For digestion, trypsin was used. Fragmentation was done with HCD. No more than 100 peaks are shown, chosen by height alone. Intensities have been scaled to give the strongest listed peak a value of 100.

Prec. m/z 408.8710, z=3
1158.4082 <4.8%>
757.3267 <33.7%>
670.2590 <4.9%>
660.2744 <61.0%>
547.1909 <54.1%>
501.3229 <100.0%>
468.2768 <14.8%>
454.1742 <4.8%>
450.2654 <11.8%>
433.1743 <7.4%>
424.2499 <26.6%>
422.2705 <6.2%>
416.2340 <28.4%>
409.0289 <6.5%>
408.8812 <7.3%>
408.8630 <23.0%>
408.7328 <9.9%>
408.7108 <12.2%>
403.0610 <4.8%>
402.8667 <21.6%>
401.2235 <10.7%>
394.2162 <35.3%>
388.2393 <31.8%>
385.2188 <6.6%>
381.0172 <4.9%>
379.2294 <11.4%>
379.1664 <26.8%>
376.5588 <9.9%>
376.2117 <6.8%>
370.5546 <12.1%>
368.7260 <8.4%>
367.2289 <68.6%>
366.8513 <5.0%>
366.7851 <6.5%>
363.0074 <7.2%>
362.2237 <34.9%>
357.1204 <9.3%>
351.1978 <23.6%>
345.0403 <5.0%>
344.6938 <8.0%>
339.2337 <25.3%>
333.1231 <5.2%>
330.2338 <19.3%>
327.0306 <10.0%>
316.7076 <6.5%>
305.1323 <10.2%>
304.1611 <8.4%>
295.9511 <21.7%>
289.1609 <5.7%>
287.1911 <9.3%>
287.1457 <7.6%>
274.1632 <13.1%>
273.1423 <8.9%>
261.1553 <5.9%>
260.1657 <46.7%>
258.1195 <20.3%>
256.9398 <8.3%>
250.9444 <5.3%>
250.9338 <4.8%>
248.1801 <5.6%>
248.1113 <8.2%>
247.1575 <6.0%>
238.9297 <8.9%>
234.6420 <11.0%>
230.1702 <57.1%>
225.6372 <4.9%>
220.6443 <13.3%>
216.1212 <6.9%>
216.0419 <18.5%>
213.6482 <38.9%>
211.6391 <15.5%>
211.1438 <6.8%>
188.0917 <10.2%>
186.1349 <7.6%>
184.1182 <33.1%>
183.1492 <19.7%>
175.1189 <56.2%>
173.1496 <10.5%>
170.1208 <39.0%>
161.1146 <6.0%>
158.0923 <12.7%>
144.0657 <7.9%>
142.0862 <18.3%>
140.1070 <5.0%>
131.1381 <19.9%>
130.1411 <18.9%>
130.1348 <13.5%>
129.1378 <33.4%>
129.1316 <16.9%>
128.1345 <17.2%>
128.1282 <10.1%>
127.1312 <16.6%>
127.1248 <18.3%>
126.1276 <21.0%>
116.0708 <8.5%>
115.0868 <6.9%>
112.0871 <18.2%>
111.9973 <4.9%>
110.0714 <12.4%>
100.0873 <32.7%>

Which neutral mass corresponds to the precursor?
Neutral mass: 1223.591 Da; formula: (m/z − 1.00728) × 3.

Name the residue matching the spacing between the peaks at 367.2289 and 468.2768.
The gap amounts to 101.0479; the matching residue is threonine (T) at residue mass 101.0477.

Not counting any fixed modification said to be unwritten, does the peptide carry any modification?
Yes, specifically a TMT 6/10/11-plex tag on the N-terminus and phosphorylation on Y5.

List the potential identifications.
[+229.1629]-HTPLY[+79.9663]ER
Estimated probability: 0.99

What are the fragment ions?
175.12 [y1], 304.16 [y2], 547.19 [y3], 660.27 [y4], 757.33 [y5], 379.17 [y5++], 367.23 [b1], 184.12 [b1++], 468.28 [b2], 234.64 [b2++], 158.09 [y1-NH3], 450.27 [b2-H2O], 225.64 [b2-H2O++], 274.16 [b3-H2O++], 339.23 [a1], 376.21 [prec-H3PO4+++], 402.87 [prec-H2O+++], 454.17 [internal-PLY[+79.9663]], 110.07 [imm(H)], 112.09 [imm(R-NH3)], 216.04 [imm(Y(ph))], 230.17 [whole tag], 126.13 [reporter], 127.12 [reporter], 127.13 [reporter], 128.13 [reporter], 128.13 [reporter], 129.13 [reporter], 129.14 [reporter], 130.13 [reporter], 130.14 [reporter], 131.14 [reporter]

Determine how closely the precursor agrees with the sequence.
Calculated m/z: 408.8707; error: +0.7 ppm.

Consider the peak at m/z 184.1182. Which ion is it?
m/z: 184.1182 | Ion: b1++ | Description: the first residue (H), charge 2+

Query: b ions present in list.
b1 and b2.